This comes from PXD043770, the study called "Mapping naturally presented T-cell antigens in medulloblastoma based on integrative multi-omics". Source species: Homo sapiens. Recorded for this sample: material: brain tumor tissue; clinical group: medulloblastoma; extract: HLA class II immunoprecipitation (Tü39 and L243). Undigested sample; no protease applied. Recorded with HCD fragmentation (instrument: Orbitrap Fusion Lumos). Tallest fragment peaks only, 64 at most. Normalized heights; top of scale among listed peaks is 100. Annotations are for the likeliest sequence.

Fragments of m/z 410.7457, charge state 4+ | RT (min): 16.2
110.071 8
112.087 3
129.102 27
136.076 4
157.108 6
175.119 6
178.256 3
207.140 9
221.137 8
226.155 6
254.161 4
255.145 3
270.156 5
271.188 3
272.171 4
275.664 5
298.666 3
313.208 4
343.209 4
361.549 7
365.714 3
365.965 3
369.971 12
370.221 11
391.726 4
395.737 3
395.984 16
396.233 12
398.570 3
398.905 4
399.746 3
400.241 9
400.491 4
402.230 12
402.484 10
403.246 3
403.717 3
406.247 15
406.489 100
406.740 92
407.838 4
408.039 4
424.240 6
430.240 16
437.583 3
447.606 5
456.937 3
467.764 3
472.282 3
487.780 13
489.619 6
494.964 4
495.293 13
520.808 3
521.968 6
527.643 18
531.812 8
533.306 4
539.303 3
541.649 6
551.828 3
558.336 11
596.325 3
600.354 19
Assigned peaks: y1 175.119; y2 272.171; y3 343.209; y4 430.240; y5 558.336; y7^2 406.247; y8^2 487.780; y9^2 551.828; y10^2 600.354; y12^3 495.293; b2 313.208; b2^2 157.108; b3^2 221.137; b8^3 361.549; b11^3 456.937; y2-18 254.161; y2-17 255.145; b3-17 424.240; b8-17^2 533.306; p-17^4 406.489; internal PK 226.155; R-17 immonium 112.087; Y immonium 136.076; p-17^4 isotope 406.740
Proposed sequence: RRQPKYPRKSAPR (confidence 99%)
Calculated monoisotopic mass: 1638.9543 Da
Precursor mass error: -0.4 ppm
Share of listed intensity explained: 58%
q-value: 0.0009
Organism: Homo sapiens